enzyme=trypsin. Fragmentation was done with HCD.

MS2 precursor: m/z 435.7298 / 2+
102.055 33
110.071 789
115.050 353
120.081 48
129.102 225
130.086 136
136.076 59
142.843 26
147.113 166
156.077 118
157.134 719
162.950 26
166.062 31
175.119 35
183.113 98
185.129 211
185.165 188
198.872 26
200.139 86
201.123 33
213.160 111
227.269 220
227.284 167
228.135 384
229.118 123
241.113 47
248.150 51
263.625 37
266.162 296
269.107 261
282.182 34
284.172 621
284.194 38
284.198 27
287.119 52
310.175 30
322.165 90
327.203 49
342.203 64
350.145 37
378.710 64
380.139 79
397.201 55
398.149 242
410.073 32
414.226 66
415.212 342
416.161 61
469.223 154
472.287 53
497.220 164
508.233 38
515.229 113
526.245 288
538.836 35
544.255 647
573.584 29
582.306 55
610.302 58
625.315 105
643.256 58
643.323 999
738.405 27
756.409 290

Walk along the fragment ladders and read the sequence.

Precursor at m/z 435.7298 and 2+, hence neutral mass 869.445 Da.

y fragments, read from the C-terminus, starting with one water and one proton (19.018):
y1 147.113: +128.095 = K
y2 284.172: +137.059 = H
y3 415.212: +131.040 = M
y4 544.255: +129.043 = E
y5 643.323: +99.068 = V
y6 756.409: +113.086 = L/I
Delta mass, final y ion to intact peptide (MH+): 114.04 = maybe N, or G + G

b series (read from the N-terminus; start 1.007, a proton):
b? 115.050: +114.043 = maybe N, or G + G
b? 228.135: +113.085 = L/I
b? 327.203: +99.068 = V

So far the sequence reads (114.043 Da)LVEMHK, with masses in place of the unread parts. L stands for leucine or isoleucine, which have the same mass.

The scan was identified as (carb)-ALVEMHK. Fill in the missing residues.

114.043 Da is (carb)-A, whose residues add up to 114.043.
Peptide mass: 869.443 Da (calculated).

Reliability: high, 90%
Peak annotations: y1 +K (147.113), y2 +H (284.172), y3 +M (415.212), y4 +E (544.255), y5 +V (643.323), y5++ (322.165), y6 +L (756.409), y6++ (378.710), b1 +(carb)-A (115.050), b2 +L (228.135), b3 +V (327.203), y1-H2O (129.102), y1-NH3 (130.086), y2-H2O (266.162), y3-H2O (397.201), y4-H2O (526.245), y4-H2O++ (263.625), y5-H2O (625.315), a2 (200.139), internal LV-CO (185.165), internal VE-CO (201.123), internal LV (213.160), internal VE (229.118), internal MH-CO (241.113), internal MH (269.107), internal LVE (342.203), internal EMH-H2O (380.139), internal EMH (398.149), internal VEMH (497.220), imm(E) (102.055), imm(H) (110.071)